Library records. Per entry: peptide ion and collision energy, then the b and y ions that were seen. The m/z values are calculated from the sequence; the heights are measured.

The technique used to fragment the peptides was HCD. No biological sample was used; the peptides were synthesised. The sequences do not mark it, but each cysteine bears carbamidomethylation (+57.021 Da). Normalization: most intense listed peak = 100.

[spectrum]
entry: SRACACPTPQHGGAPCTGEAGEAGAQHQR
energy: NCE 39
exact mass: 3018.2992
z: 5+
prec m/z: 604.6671
158.09   9 "b3²⁺"
175.12   46 "y1"
220.62   6 "y3²⁺"
238.11   6 "b4²⁺"
244.14   7 "b2"
273.63   18 "b5²⁺"
303.18   44 "y2"
315.18   8 "b3"
320.17   7 "y5²⁺"
348.68   22 "y6²⁺"
353.64   10 "b6²⁺"
384.20   42 "y7²⁺"
440.24   61 "y3"
448.72   8 "y8²⁺"
452.69   11 "b8²⁺"
475.21   39 "b4"
477.23   41 "y9²⁺"
512.75   26 "y10²⁺"
546.25   71 "b5"
547.25   19 "y16³⁺"
568.30   36 "y4"
577.27   7 "y11²⁺"
633.78   7 "b11²⁺"
639.33   27 "y5"
662.29   21 "b12²⁺"
690.80   56 "b13²⁺"
696.35   100 "y6"
706.28   77 "b6"
726.32   68 "b14²⁺"
767.39   88 "y7"
877.39   10 "y18²⁺"
896.43   18 "y8"
904.38   29 "b8"
905.38   17 "b17²⁺"
906.38   6 "b27³⁺"
953.45   51 "y9"
1024.49   31 "y10"
1129.49   22 "b10"
1153.53   6 "y11"
1210.56   7 "y12"

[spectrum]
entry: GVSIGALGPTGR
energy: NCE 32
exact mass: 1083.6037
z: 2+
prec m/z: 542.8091
157.10   8 "b2"
175.12   5 "y1"
232.14   1 "y2"
244.13   16 "b3"
300.68   1 "y6²⁺"
357.21   1 "b4"
421.25   1 "y9²⁺"
430.24   6 "y4"
485.27   1 "b6"
487.26   29 "y5"
600.35   18 "y6"
671.38   13 "y7"
728.40   100 "y8"
841.49   6 "y9"
910.50   1 "b11"
928.52   12 "y10"

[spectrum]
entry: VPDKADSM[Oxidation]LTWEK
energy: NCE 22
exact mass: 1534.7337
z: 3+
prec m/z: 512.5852
147.11   7 "y1"
197.13   3 "b2"
430.69   4 "b8²⁺"
455.72   2 "y7²⁺"
487.24   3 "b9²⁺"
563.28   6 "y4"
612.80   3 "y10²⁺"
626.31   2 "b6"
670.31   20 "y11²⁺"
676.37   7 "y5"
713.35   2 "b7"
718.84   100 "y12²⁺"
823.40   2 "y6"
860.38   2 "b8"
910.43   2 "y7"

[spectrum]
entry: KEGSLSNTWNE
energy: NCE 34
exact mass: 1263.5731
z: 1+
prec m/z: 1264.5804
258.14   24 "b2"
262.10   29 "y2"
315.17   21 "b3"
402.20   27 "b4"
448.18   25 "y3"
515.28   82 "b5"
549.23   11 "y4"
602.31   82 "b6"
716.36   100 "b7"
750.31   9 "y6"
817.41   98 "b8"
863.39   6 "y7"
950.42   7 "y8"
1003.48   80 "b9"
1007.44   8 "y9"
1117.53   52 "b10"

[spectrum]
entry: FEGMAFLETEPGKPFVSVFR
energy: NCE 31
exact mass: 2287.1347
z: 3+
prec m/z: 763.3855
175.12   11 "y1"
277.12   76 "b2"
322.19   4 "y2"
334.14   89 "b3"
421.26   3 "y3"
426.24   8 "y7²⁺"
465.18   7 "b4"
490.29   5 "y8²⁺"
508.29   16 "y4"
536.22   9 "b5"
567.33   45 "y10²⁺"
607.36   4 "y5"
631.85   3 "y11²⁺"
682.37   21 "y12²⁺"
746.89   34 "y13²⁺"
754.42   12 "y6"
803.44   51 "y14²⁺"
851.48   100 "y7"
876.97   66 "y15²⁺"
912.49   70 "y16²⁺"
978.01   10 "y17²⁺"
1006.52   96 "y18²⁺"
1036.59   8 "y9"
1071.04   12 "y19²⁺"
1133.65   87 "y10"
1262.69   9 "y11"
1363.74   13 "y12"
1492.78   9 "y13"

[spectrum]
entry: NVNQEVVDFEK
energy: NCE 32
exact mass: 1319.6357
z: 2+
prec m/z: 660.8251
147.11   70 "y1"
214.12   55 "b2"
276.16   24 "y2"
328.16   45 "b3"
423.22   57 "y3"
456.22   10 "b4"
538.25   68 "y4"
585.26   12 "b5"
637.32   64 "y5"
736.39   56 "y6"
865.43   66 "y7"
993.49   40 "y8"
1107.53   100 "y9"

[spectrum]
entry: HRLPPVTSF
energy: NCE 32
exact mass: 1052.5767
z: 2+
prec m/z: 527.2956
166.09   75 "y1"
252.66   42 "b4²⁺"
253.12   81 "y2"
294.17   29 "b2"
301.18   54 "b5²⁺"
350.72   39 "b6²⁺"
354.17   11 "y3"
401.24   43 "b7²⁺"
407.25   21 "b3"
444.76   14 "b8²⁺"
504.30   11 "b4"
550.29   9 "y5"
647.34   21 "y6"
700.43   100 "b6"
801.47   19 "b7"
888.51   11 "b8"